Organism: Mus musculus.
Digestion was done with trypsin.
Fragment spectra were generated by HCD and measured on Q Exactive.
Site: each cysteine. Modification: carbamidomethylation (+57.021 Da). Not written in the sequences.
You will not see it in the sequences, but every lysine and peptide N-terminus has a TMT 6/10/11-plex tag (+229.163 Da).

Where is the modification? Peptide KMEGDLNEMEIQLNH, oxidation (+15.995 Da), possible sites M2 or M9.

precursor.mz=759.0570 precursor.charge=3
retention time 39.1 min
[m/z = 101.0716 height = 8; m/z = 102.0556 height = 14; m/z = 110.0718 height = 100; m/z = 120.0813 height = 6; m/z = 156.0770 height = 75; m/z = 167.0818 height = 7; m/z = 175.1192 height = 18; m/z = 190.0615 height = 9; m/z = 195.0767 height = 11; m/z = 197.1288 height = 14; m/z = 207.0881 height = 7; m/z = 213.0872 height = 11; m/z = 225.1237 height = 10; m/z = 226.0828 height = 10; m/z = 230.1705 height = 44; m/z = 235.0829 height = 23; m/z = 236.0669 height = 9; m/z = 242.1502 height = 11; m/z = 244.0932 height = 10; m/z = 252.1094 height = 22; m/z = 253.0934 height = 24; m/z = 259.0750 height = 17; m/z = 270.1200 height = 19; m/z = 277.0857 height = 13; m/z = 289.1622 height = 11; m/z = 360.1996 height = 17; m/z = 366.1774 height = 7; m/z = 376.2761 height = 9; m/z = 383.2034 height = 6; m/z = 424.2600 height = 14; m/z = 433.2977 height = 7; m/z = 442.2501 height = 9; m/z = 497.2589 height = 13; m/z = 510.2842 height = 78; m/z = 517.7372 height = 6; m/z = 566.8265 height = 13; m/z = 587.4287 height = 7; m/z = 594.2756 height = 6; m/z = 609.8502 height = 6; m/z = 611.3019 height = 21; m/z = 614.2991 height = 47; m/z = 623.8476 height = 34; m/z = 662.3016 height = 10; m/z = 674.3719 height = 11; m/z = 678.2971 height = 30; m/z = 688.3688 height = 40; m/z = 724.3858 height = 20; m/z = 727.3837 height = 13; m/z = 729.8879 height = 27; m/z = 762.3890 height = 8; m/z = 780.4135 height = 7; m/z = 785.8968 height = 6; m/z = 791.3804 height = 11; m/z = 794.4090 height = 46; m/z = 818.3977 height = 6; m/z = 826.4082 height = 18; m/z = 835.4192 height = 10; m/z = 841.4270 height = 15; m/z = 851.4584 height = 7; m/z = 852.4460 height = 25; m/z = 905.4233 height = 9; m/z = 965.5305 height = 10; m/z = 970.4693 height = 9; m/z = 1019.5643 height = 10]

The assignment to M9 agrees with b5 2+ at 510.2842, b7 2+ at 623.8476 and b8 2+ at 688.3688, while the assignment to M2 does not. The modification is located at M9, i.e. KMEGDLNEM(ox)EIQLNH.

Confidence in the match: near certain, 99%
Fragment matches: imm H = 110.0718, b5 2+ = 510.2842, y1 = 156.0770, cleaved tag = 230.1705, b8 2+ = 688.3688, b7 2+ = 623.8476, y2-NH3 = 253.0934, y2-H2O = 252.1094, y2 = 270.1200, b10 2+ = 826.4082, imm E = 102.0556, b3 2+ = 424.2600, b6 2+ = 566.8265, b5 = 1019.5643, imm Q = 101.0716, y3-NH3 = 366.1774, b1 = 587.4287, y3 = 383.2034